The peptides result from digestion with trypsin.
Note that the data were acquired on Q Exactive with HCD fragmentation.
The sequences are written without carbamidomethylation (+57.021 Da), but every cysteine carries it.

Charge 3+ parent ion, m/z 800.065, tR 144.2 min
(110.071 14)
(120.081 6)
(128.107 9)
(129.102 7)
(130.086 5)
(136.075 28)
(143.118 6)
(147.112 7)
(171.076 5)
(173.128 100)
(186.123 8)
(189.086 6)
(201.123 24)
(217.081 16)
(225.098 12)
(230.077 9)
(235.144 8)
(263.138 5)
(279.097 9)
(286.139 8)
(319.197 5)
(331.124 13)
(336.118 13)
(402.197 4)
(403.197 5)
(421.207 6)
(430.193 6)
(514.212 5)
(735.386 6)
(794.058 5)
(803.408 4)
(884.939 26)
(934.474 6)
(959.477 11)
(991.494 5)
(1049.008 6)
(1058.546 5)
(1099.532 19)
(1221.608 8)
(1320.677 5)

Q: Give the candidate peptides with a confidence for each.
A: SITDNVYDGIVYVSHSLSETAK
ID confidence: 99%
Other candidates: none close

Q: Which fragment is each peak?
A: 110.07 imm H, 129.10 y1-H2O+, 130.09 y1-NH3+, 136.08 imm Y, 147.11 y1+, 173.13 a2+, 189.09 int. TD-CO, 201.12 b2+, 217.08 int. TD, 225.10 int. SH, 230.08 int. DN, 235.14 int. VY-CO, 263.14 int. VY, 279.10 int. YD, 286.14 int. DGI, 319.20 y3+, 331.12 int. TDN, 336.12 int. YDG, 430.19 int. TDNV, 514.21 b5-NH3+, 735.39 y7+, 794.06 prec-H2O+++, 803.41 y15++, 884.94 y16++, 934.47 y17++, 959.48 y9+, 991.49 y18++, 1049.01 y19++, 1058.55 y10+, 1099.53 y20++, 1221.61 y11+, 1320.68 y12+

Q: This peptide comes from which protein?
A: Cytosol aminopeptidase domain-containing protein (Bma-lap-2, A0A4E9FSX9), residues 17 to 38.

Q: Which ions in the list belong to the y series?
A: y1, y3, y7, y9, y10, y11, y12, y15, y16, y17, y18, y19 and y20.